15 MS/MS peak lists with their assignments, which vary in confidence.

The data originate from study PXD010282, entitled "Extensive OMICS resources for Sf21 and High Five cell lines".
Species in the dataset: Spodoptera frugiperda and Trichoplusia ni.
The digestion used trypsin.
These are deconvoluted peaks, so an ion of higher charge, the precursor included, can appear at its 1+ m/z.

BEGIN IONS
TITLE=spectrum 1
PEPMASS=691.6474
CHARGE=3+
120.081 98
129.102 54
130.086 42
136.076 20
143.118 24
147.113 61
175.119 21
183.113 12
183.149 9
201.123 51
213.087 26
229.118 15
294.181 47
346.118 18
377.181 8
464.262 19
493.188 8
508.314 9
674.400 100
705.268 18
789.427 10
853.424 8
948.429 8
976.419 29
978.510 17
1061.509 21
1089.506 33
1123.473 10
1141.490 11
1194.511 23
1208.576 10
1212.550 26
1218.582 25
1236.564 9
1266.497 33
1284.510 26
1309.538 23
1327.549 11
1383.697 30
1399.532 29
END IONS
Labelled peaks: 120.081 imm. F, 136.076 imm. Y, 175.119 y1, 201.123 a2, 213.087 internal DP, 229.118 b2, 464.262 y4, 674.400 y6, 789.427 y7, 1266.497 b10-H2O, 1284.510 b10, 1399.532 b11
Peptide: EVLTYYSQFDDPIAAFR with a calcium ion in place of two protons (+37.947 Da); the site is not settled
Probability correct: 40%

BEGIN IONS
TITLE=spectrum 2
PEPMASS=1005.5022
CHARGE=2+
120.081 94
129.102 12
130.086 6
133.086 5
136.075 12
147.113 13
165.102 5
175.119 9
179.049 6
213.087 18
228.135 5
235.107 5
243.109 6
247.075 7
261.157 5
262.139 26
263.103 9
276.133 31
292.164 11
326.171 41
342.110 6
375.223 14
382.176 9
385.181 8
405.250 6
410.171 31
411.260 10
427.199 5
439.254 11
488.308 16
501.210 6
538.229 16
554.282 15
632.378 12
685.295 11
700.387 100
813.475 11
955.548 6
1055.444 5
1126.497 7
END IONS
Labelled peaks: 120.081 imm. F, 129.102 y1-H2O, 130.086 y1-NH3, 147.113 y1, 213.087 internal PD, 235.107 a2, 243.109 internal QN, 262.139 y2, 263.103 b2, 276.133 internal FQ, 326.171 internal IPD, 375.223 y3, 382.176 a3, 385.181 internal NQAA, 410.171 b3, 439.254 internal IPDL, 488.308 y4, 538.229 b4, 554.282 internal PDLID, 685.295 b5, 700.387 y6, 813.475 y7, 955.548 y9, 1126.497 b9
Peptide: [Formyl]-SFFQFQNQAAIPDLIDK
Probability correct: 85%
Modifications: formylation on the N-terminus
Molecular formula: C93H136N22O28
Calculated monoisotopic mass: 2008.9894 Da
Precursor error: +0.2 ppm
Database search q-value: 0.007

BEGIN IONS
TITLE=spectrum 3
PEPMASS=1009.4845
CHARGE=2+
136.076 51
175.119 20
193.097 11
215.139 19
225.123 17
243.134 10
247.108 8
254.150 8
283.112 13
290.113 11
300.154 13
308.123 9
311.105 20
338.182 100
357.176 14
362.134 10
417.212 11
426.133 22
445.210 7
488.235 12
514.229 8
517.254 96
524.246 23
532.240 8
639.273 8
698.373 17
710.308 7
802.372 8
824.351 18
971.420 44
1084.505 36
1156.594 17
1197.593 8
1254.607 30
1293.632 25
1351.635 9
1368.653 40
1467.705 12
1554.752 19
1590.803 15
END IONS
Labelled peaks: 136.076 imm. Y, 175.119 y1, 215.139 a2, 225.123 b2-H2O, 243.134 b2, 290.113 internal GYS-H2O, 300.154 b3, 308.123 internal GYS, 338.182 y2, 445.210 b4-H2O, 524.246 y4, 532.240 b5-H2O, 639.273 y5, 710.308 y6, 802.372 b8-H2O, 824.351 y7, 971.420 y8, 1084.505 y9, 1197.593 y10, 1254.607 y11, 1351.635 y12-NH3, 1368.653 y12, 1554.752 y14
Peptide: ELGYSVNGLLFNADADYR at M+1
Probability correct: 99%
Modifications: none
Molecular formula: C90H133N23O30
Calculated monoisotopic mass: 2015.9589 Da
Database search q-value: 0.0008
Organism: Spodoptera frugiperda

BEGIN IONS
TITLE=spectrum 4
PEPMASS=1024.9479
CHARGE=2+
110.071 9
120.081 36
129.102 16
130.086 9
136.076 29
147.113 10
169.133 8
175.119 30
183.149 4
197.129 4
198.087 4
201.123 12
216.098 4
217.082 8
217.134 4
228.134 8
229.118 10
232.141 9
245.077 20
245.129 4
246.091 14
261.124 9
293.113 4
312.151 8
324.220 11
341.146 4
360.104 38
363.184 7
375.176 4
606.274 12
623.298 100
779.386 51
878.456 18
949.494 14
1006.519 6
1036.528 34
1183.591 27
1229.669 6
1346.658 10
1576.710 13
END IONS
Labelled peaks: 120.081 imm. F, 136.076 imm. Y, 169.133 internal VP-CO, 175.119 y1, 197.129 internal VP, 201.123 internal DI-CO, 217.082 a2, 228.134 internal AVG, 229.118 internal DI, 232.141 y2, 245.077 b2, 261.124 internal PY, 360.104 b3, 363.184 y3, 606.274 y5-NH3, 623.298 y5, 779.386 y7, 878.456 y8, 949.494 y9, 1036.528 y10, 1183.591 y11, 1346.658 y12, 1576.710 y14
Peptide: N[Deamidated]EDIDDYFSAVGVPYMGR
Probability correct: 98%
Modifications: deamidation on N1
Molecular formula: C90H129N21O32S
Calculated monoisotopic mass: 2047.8833 Da
Precursor error: -1.0 ppm
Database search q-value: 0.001

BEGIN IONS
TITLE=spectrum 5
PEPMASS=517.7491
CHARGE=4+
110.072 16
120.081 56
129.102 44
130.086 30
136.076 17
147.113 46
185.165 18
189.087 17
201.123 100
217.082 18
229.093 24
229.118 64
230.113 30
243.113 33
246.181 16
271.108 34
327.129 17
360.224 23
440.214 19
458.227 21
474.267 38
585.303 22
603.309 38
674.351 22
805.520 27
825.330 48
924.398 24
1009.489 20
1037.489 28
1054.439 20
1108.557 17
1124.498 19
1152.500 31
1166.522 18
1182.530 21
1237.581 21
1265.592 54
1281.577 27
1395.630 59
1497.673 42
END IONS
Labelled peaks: 129.102 y1-H2O, 130.086 y1-NH3, 147.113 y1, 189.087 internal DT-CO, 201.123 a2, 217.082 internal DT, 229.093 internal NN, 229.118 b2, 230.113 internal TQ, 246.181 y2, 360.224 y3, 440.214 b4-H2O, 458.227 b4, 474.267 y4, 585.303 y5-H2O, 603.309 y5, 674.351 y6, 825.330 b7, 924.398 b8, 1009.489 a9, 1037.489 b9, 1265.592 b11, 1497.673 y13
Peptide: LDTQITDVIVEEAENNVK with a calcium ion in place of two protons (+37.947 Da) (unlocalised)
Probability correct: 90%

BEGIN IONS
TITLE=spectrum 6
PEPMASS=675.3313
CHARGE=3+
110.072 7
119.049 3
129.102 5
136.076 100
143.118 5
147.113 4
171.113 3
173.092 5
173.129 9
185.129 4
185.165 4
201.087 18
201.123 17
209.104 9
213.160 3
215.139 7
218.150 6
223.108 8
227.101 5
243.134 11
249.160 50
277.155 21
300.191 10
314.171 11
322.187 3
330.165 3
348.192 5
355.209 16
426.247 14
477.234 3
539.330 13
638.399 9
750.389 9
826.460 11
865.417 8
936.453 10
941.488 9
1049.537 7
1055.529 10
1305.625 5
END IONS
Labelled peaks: 110.072 imm. H, 129.102 y1-H2O, 136.076 imm. Y, 147.113 y1, 173.092 internal AE-CO, 185.129 internal LA, 185.165 internal VL-CO, 201.087 internal AE, 201.123 y2-NH3, 209.104 internal AH, 213.160 internal VL, 215.139 internal EL-CO, 218.150 y2, 243.134 internal EL, 249.160 a2, 277.155 b2, 314.171 internal LAE, 322.187 internal LAH, 330.165 internal LES, 348.192 b3, 355.209 y3, 426.247 y4, 477.234 b4, 539.330 y5, 638.399 y6, 826.460 y8, 865.417 y16-H2O(2+), 941.488 y9, 1055.529 y10, 1305.625 y12
Peptide: YLAELESYNN[Deamidated]GMVLAHAK
Probability correct: 98%
Modifications: deamidation on N10
Molecular formula: C90H138N22O29S
Calculated monoisotopic mass: 2022.9721 Da
Precursor error: -0.0 ppm
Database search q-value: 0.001

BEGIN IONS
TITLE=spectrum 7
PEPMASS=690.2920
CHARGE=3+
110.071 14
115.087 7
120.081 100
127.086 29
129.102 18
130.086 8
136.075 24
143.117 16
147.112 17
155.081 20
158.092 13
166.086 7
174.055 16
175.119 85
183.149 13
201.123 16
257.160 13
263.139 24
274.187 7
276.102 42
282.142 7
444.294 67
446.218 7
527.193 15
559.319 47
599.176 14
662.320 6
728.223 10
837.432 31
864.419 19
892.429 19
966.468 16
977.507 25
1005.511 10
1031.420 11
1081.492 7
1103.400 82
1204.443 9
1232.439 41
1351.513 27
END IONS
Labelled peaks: 120.081 imm. F, 127.086 a2, 136.075 imm. Y, 155.081 b2, 158.092 y1-NH3, 175.119 y1, 257.160 y2-NH3, 274.187 y2, 444.294 y4, 559.319 y5, 599.176 b5, 662.320 y11-H2O(2+), 728.223 b6, 837.432 y7, 966.468 y8, 1081.492 y9, 1103.400 b9, 1204.443 a10, 1232.439 b10
Peptide: GPQYDEFIDEFMDAVVR + a calcium ion in place of two protons (+37.947 Da) (site open)
Probability correct: 90%

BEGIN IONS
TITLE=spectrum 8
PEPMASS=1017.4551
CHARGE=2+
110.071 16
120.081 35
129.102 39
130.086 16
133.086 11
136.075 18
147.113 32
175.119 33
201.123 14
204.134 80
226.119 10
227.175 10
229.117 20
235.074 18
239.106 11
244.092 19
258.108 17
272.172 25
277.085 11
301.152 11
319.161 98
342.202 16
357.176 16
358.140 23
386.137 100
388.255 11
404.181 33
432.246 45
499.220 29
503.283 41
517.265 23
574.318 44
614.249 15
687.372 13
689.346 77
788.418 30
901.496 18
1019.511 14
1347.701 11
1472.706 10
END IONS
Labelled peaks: 129.102 y1-H2O, 130.086 y1-NH3, 147.113 y1, 201.123 internal LD-CO, 204.134 y2, 227.175 internal LL, 229.117 internal LD, 244.092 internal DQ, 258.108 internal DAA, 277.085 internal EM[Oxidation], 301.152 y3-H2O, 319.161 y3, 342.202 internal LLD, 357.176 internal LDQ, 358.140 a3, 386.137 b3, 432.246 y4, 499.220 b4, 503.283 y5, 574.318 y6, 614.249 b5, 689.346 y7, 788.418 y8, 901.496 y9
Peptide: C[Pyro-carbamidomethyl]ELLDQDEM[Oxidation]LVDAAIDGK
Probability correct: 70%

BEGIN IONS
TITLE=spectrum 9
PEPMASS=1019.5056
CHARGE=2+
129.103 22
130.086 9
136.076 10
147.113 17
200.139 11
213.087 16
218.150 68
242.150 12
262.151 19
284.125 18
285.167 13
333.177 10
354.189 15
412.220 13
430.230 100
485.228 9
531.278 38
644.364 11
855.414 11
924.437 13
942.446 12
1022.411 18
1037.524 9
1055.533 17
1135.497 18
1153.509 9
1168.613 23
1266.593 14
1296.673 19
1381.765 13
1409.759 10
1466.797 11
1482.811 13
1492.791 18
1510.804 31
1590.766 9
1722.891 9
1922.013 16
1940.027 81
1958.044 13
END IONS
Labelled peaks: 129.103 y1-H2O, 130.086 y1-NH3, 147.113 y1, 200.139 y2-H2O, 213.087 internal PD, 218.150 y2, 242.150 internal QL, 284.125 internal PDA, 285.167 b2, 333.177 y3, 354.189 b3-H3PO4, 412.220 y4-H2O, 430.230 y4, 485.228 b4-H3PO4, 531.278 y5, 644.364 y6, 855.414 b7-H3PO4, 942.446 b8-H3PO4, 1022.411 b8-H2O, 1055.533 b9-H3PO4, 1135.497 b9-H2O, 1153.509 b9, 1168.613 b10-H3PO4, 1266.593 b10, 1296.673 b11-H3PO4, 1409.759 b12-H3PO4, 1510.804 b13-H3PO4, 1590.766 b13-H2O, 1722.891 b15-H3PO4
Peptide: RQS[Phospho]MEQLSLIQITPDAK
Probability correct: 98%
Modifications: phosphorylation on S3
Molecular formula: C83H145N24O31PS
Calculated monoisotopic mass: 2036.9966 Da
Precursor error: +0.0 ppm
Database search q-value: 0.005

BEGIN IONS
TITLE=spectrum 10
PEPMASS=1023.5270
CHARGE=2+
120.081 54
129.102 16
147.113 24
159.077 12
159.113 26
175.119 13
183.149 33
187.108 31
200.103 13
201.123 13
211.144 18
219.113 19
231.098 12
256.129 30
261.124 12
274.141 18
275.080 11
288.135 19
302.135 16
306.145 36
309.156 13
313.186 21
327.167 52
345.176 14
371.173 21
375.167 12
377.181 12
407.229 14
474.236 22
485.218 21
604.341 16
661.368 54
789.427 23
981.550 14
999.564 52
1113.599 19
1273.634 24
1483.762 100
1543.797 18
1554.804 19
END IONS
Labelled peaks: 120.081 imm. F, 129.102 y1-H2O, 147.113 y1, 159.077 internal SA, 159.113 a2, 183.149 internal PI-CO, 187.108 b2, 211.144 internal PI, 219.113 internal AF, 256.129 b3-H2O, 274.141 b3, 275.080 internal C[Carbamidomethyl]N, 288.135 internal PW[Trp->Kynurenin], 306.145 internal SAF, 327.167 b4-H2O, 345.176 b4, 371.173 internal PIC[Carbamidomethyl], 377.181 internal SAFA, 474.236 b5-H2O, 485.218 internal PIC[Carbamidomethyl]N, 604.341 y5, 661.368 y6, 789.427 y7, 999.564 y9, 1113.599 y10, 1273.634 y11, 1483.762 y13, 1554.804 y14
Peptide: SVSAFAPIC[Carbamidomethyl]NPIQGPW[Trp->Kynurenin]GIK
Probability correct: 85%
Modifications: carbamidomethylation on C9 and oxidation to kynurenine on W16
Molecular formula: C93H144N24O26S
Calculated monoisotopic mass: 2045.0404 Da
Precursor error: -0.5 ppm
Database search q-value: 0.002
Organism: Spodoptera frugiperda

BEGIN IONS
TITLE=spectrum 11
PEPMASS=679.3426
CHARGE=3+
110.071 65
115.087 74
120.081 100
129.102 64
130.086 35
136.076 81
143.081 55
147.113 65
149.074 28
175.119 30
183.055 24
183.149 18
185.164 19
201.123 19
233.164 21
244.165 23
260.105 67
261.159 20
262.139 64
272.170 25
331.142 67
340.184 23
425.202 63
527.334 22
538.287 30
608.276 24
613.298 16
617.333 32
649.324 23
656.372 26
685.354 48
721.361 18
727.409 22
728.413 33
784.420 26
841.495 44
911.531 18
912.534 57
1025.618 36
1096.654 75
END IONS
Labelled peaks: 110.071 imm. H, 115.087 a2, 120.081 imm. F, 129.102 y1-H2O, 130.086 y1-NH3, 136.076 imm. Y, 143.081 b2, 147.113 y1, 233.164 internal FL-CO, 261.159 internal FL, 262.139 y2, 425.202 y3, 538.287 y4, 608.276 b6, 649.324 y10-H2O(2+), 685.354 y5, 721.361 b7, 784.420 y6
Peptide: AAEQAHLW[Oxidation]SELVFLYDK
Probability correct: 70%

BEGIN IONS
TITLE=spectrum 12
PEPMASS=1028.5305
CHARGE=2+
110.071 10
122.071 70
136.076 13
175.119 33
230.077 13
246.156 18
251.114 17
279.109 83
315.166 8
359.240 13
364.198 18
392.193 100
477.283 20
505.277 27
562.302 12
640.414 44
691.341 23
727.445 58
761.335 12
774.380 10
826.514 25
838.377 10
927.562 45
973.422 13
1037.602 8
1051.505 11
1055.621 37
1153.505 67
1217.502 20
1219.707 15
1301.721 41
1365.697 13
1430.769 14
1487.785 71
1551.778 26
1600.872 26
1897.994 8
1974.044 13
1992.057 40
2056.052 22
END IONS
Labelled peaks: 110.071 imm. H, 136.076 imm. Y, 175.119 y1, 246.156 y2, 359.240 y3, 640.414 y6, 727.445 y7, 826.514 y8, 838.377 b7, 927.562 y9, 1037.602 y10-H2O, 1055.621 y10, 2056.052 precursor
Peptide: [Formyl]-HELLGEMYQTVSPALIAR
Probability correct: 40%

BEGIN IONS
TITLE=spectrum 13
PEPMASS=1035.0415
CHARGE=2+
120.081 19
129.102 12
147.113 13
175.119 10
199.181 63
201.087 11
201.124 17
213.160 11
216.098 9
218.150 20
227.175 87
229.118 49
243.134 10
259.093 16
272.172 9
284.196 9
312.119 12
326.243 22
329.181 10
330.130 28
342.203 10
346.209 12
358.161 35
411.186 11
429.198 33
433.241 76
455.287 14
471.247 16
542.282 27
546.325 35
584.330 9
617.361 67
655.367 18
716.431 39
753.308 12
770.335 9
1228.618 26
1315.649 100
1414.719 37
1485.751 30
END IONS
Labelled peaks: 129.102 y1-H2O, 147.113 y1, 199.181 a2, 201.087 internal EA, 201.124 y2-NH3, 213.160 internal IV, 216.098 internal SQ, 218.150 y2, 227.175 b2, 229.118 internal VE, 259.093 internal EE, 284.196 internal VAL, 312.119 internal EEA-H2O, 326.243 b3, 329.181 y3-NH3, 330.130 internal EEA, 342.203 internal IVE, 346.209 y3, 358.161 internal VEE, 429.198 internal VEEA, 433.241 y4, 455.287 b4, 471.247 internal IVEE, 546.325 y5, 584.330 b5, 617.361 y6, 655.367 b6, 716.431 y7, 1228.618 y12, 1315.649 y13, 1414.719 y14, 1485.751 y15
Peptide: LIVEEAVSD[Dehydrated]DNSVVALSQAK
Probability correct: 40%
Alternative assignments: LIVEEAVSDD[Dehydrated]NSVVALSQAK (prob. 40%)

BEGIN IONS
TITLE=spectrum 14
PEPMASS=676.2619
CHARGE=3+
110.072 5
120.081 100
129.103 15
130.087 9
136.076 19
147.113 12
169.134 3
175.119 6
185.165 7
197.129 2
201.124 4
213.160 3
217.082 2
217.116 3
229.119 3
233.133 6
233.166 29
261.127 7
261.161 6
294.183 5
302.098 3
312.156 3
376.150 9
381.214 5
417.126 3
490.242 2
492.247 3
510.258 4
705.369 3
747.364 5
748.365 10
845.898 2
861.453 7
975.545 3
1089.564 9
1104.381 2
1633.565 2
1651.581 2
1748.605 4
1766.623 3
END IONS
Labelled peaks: 120.081 imm. F, 129.103 y1-H2O, 130.087 y1-NH3, 147.113 y1, 201.124 internal LD-CO, 217.082 internal DT, 229.119 internal LD, 233.166 a2, 261.161 b2, 294.183 y2, 302.098 internal DGE, 381.214 y3, 417.126 internal DGED, 492.247 y4-H2O, 510.258 y4, 1104.381 y9-H2O, 1651.581 y14, 1748.605 y15-H2O, 1766.623 y15
Peptide: FLDGEDIDTDENDESFK + a calcium ion in place of two protons (+37.947 Da) (site open)
Probability correct: 40%

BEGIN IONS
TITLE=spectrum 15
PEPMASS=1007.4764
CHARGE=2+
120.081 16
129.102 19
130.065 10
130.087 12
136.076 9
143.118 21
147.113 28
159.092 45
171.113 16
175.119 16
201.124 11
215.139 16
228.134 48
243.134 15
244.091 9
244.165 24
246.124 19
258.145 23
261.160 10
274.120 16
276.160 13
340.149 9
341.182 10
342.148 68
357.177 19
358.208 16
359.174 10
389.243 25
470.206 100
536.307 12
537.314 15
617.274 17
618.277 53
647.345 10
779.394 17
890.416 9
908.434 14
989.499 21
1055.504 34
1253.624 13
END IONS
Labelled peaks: -
Peptide: no reliable match